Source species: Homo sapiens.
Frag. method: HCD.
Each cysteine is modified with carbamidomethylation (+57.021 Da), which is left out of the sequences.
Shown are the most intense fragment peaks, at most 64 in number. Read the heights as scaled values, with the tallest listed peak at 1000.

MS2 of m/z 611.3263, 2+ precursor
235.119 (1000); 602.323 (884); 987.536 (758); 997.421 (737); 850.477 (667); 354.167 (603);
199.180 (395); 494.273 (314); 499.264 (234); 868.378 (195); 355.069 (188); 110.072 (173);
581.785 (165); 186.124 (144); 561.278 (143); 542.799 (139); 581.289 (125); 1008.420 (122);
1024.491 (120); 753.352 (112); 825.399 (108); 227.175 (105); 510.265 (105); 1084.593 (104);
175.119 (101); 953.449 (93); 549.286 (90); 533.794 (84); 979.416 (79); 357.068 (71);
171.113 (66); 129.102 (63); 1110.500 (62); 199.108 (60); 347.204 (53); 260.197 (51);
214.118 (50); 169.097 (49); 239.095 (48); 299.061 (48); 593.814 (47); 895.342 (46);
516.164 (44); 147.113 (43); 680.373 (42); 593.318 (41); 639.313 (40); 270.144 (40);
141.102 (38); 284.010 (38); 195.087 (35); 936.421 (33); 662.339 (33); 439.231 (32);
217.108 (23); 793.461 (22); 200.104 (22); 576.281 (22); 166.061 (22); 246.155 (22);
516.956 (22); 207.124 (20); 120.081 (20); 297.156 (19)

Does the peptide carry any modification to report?
Nope.

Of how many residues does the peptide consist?
Number of residues: 10.

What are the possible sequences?
HPHGLQITYR
Confidence: 99%

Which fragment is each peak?
175.119 y1 +R
439.231 y3 +TY
680.373 y5 +QI
793.461 y6 +L
850.477 y7 +G
987.536 y8 +H
494.273 y8^2+
1084.593 y9 +P
542.799 y9^2+
235.119 b2 +HP
533.794 y9-18^2+
217.108 b2-18
354.167 b3-18
207.124 a2
602.323 precursor-18^2+
171.113 int GL
195.087 int HG
110.072 immonium H
Probably mixed in: LIEDNEYTAR/2 at m/z 612.30, with b2 227.175, y2 246.155, y3 347.204, y4 510.265, y5 639.313, y6 753.352, y7 868.378, y8 997.421, y9 1110.500